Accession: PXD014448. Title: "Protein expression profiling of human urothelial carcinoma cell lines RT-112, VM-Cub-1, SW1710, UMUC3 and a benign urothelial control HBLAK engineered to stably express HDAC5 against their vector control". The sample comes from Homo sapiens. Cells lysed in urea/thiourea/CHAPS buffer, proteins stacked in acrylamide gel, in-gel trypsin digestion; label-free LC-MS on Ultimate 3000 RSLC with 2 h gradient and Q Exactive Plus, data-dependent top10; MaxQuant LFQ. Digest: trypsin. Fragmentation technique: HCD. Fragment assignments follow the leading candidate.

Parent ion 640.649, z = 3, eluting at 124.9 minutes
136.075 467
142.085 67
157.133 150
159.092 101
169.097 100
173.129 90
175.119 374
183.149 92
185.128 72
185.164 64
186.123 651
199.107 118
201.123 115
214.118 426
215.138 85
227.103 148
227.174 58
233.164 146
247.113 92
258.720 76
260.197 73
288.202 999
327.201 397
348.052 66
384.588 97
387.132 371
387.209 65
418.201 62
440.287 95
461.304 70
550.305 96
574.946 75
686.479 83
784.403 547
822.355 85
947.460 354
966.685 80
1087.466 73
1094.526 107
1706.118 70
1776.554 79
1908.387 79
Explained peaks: 175.119 is y1 | 288.202 is y2 | 784.403 is y6 | 947.460 is y7 | 1094.526 is y8 | 214.118 is b2 | 327.201 is b3 | 440.287 is b4 | 186.123 is a2 | 199.107 is internal-PE-CO | 227.103 is internal-PE | 227.174 is internal-LL | 387.132 is internal-PEC(+57.02) | 136.075 is imm. Y
Proposed peptide: NVLLPEC(+57.02)FYSFFDLR [0.99]
Calculated monoisotopic mass: 1918.9288 Da; Share of listed intensity explained: 68%; Backbone bonds with an ion: 8 of 14; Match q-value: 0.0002